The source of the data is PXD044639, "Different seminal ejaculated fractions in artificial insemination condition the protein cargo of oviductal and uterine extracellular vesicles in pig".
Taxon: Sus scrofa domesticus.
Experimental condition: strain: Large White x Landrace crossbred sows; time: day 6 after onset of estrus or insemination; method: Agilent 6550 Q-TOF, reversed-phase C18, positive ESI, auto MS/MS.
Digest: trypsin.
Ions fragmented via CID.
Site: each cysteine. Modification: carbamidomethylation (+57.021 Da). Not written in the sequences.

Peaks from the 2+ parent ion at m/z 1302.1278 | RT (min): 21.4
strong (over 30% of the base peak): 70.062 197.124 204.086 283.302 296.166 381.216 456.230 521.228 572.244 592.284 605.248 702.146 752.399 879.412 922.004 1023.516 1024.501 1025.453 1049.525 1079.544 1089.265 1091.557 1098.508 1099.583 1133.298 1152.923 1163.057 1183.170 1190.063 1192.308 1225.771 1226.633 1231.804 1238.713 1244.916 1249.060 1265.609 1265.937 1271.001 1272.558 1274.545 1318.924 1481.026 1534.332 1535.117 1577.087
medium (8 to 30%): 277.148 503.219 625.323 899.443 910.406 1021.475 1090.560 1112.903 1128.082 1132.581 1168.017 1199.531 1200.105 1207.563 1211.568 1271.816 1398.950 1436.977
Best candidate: (pyro)-QNPPTSGNVVIFDEVITNQEGAYK 60%
Precursor neutral mass: 2602.241 Da
Assignments: 70.062: imm(P), 381.216: y(3), 503.219: b(5)-H2O, 521.228: b(5), 1023.516: y(9), 1090.560: b(11)